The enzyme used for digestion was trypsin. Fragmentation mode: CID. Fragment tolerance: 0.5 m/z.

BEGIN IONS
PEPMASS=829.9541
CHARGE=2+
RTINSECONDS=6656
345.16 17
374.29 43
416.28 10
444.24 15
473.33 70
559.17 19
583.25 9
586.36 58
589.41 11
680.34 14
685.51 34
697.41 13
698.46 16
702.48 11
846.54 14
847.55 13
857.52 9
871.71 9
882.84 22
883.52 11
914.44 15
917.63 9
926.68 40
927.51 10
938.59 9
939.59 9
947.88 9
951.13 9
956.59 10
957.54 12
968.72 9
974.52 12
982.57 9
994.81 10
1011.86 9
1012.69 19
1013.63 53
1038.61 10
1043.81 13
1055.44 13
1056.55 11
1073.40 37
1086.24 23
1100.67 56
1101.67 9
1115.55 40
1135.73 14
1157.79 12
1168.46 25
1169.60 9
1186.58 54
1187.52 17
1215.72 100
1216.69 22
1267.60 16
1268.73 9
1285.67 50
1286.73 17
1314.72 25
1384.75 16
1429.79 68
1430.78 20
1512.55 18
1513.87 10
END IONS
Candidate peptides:
* TQDVDSSIQVLVVQK, probability 99%
Chemical formula: C71H123N19O26 | Calculated monoisotopic mass: 1657.8887 Da | Share of listed intensity explained: 66% | Backbone bonds with an ion: 11 of 14 | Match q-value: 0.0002 | Protein match: Penicillin-binding protein 1B (mrcB, Q6MI27) | Residues: 147-161 | Observed mass: 1657.894 Da
Interpreted peaks:
ion	m/z
b3	345.16
y3	374.29
a4	416.28
b4	444.24
y4	473.33
b5	559.17
y5	586.36
y6	685.51
y8	926.68
y8 isotope	927.51
b9	974.52
y9	1013.63
b10-H2O	1055.44
b10	1073.40
y10	1100.67
y10 isotope	1101.67
b11	1186.58
b11 isotope	1187.52
y11	1215.72
y11 isotope	1216.69
b12-H2O	1267.60
b12-H2O isotope	1268.73
b12	1285.67
b12 isotope	1286.73
y12	1314.72
b13	1384.75
y13	1429.79
y13 isotope	1430.78